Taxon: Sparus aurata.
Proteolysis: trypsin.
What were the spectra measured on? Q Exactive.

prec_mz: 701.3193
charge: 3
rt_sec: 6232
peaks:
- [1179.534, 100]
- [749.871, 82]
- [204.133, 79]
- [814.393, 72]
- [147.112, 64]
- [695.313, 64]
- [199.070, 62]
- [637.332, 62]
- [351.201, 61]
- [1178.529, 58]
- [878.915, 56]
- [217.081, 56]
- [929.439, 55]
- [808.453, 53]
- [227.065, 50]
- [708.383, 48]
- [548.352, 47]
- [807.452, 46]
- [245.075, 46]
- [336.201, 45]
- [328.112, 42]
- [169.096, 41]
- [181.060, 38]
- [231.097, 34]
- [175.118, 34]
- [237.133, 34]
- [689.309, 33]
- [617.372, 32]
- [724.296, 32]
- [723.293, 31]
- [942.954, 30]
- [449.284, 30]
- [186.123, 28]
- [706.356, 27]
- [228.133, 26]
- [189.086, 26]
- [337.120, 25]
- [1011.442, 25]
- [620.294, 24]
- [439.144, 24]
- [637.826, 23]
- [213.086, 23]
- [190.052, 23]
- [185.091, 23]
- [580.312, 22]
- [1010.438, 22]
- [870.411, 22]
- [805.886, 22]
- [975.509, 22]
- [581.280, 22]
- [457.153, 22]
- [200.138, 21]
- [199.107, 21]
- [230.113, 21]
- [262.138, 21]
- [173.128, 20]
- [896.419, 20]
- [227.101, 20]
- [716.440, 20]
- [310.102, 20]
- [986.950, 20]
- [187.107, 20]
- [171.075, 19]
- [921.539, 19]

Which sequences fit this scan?
1. EDTEESHLRDYFTQFGK (firm, 99%)

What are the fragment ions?
147.112 y1, 204.133 y2, 351.201 y3, 580.312 y5, 581.280 y9++, 637.826 y10++, 706.356 y11++, 749.871 y12++, 814.393 y13++, 878.915 y14++, 929.439 y15++, 986.950 y16++, 245.075 b2, 186.123 y2-H2O, 187.107 y2-NH3, 805.886 y13-NH3++, 227.065 b2-H2O, 328.112 b3-H2O, 457.153 b4-H2O, 217.081 a2, 695.313 parent-H2O+++
Probable co-eluting peptide: VHVLVC(+57.02)VIPASTVSQMDDK, charge 3, m/z 700.03; its peaks: 237.133 b2, 262.138 y2, 336.201 b3, 449.284 b4, 548.352 b5, 708.383 b6, 723.293 y6, 807.452 b7, 1010.438 y9, 1178.529 y11